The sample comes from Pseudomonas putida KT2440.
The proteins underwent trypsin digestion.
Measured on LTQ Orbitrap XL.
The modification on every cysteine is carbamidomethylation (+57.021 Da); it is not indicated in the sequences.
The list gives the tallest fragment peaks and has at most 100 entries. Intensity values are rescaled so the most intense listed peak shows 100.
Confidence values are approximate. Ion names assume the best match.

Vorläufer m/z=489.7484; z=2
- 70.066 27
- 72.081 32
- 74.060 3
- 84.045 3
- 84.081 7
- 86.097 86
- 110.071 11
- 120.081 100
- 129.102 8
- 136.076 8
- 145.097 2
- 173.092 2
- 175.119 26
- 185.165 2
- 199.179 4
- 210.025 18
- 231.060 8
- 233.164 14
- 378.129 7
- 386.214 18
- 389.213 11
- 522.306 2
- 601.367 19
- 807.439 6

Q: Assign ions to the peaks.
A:
- imm V, 72.081
- imm L/I, 86.097
- imm F, 120.081
- y1, 175.119
- b2, 231.060
- b3, 378.129
- y3, 389.213
- y5, 601.367

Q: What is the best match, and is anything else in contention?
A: DDFLVVDR [probable, 85%]

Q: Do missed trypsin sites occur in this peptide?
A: The peptide contains none.

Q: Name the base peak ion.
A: The m/z 120.081 peak is imm F, meaning the immonium ion of phenylalanine.

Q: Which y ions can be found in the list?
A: y1, y3 and y5.